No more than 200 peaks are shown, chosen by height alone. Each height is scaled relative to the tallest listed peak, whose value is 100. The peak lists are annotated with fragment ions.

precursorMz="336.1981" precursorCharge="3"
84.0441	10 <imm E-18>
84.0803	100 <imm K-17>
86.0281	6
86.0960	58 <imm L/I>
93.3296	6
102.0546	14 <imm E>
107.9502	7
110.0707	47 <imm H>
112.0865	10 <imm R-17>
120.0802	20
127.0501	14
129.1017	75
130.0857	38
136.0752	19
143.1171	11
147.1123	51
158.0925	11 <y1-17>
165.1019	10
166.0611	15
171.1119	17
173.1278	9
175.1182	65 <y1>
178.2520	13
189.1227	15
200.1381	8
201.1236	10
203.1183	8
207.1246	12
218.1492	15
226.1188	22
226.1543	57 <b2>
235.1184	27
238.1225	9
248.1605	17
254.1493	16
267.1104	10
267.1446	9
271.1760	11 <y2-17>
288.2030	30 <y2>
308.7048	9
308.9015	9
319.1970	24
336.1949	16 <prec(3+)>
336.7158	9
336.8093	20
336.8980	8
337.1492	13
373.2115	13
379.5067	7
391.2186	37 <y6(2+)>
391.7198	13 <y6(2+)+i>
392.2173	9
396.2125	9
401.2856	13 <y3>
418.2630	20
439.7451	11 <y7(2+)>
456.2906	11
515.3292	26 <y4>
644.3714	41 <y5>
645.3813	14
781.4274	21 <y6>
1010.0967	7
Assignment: KPHENILR
Match confidence: high, 99%
Mods: none
Monoisotopic mass: 1005.5720 Da
Bonds covered: 7 of 7
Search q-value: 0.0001
Observed mass: 1005.572 Da
Residues the ladder does not order: none

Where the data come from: Yeast (Saccharomyces cerevisiae) strains expressing HA-tagged Tom40 or a Tom40-18 variant were compared with a pdr5-deletion strain carrying the empty p426-ADH vector, four replicates each. The design likely probes proteins associated with the mitochondrial outer membrane translocase Tom40. Sample conditions: organism: Saccharomyces cerevisiae. Digestion of the proteins employed trypsin. Precursor fragmentation: HCD.